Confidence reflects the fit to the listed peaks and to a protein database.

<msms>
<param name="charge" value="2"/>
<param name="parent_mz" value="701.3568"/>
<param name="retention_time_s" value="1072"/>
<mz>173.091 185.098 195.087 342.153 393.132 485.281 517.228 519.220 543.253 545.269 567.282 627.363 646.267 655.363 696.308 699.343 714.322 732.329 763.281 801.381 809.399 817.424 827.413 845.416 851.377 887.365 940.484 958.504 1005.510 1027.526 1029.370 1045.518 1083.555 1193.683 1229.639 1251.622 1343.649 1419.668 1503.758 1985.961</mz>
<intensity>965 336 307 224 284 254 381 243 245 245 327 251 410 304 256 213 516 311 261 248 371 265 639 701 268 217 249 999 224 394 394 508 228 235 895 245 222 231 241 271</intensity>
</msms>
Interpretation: GHFTTSTILSPSPG
Chance of being right: 0.99
Mods: none; Formula: C62H96N16O21; Theoretical neutral mass: 1400.6936 Da; Share of listed intensity explained: 47%; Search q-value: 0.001; Neutral mass: 1400.699 Da; Order not shown by the fragments: G1-H2, T4-T7, P11-S12, P13-G14
Assignments: 173.09 y2, 195.09 b2, 342.15 b3, 714.32 b7-H2O, 732.33 b7, 827.41 b8-H2O, 845.42 b8, 940.48 b9-H2O, 958.50 b9, 1027.53 b10-H2O, 1045.52 b10, 1229.64 b12

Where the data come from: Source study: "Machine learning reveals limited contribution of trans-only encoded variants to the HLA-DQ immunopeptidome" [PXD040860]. Species of origin: Homo sapiens. Recorded for this sample: run type: fraction series; strain: IHW09052; material: HLA-homozygous B lymphoblastoid cells; medium: RPMI with 15% fetal bovine serum and sodium pyruvate; extract: HLA-DQ-bound peptides (SPVL3 antibody affinity eluate); fraction: RP-HPLC fraction 20. Protease: none. The data come from TripleTOF 5600.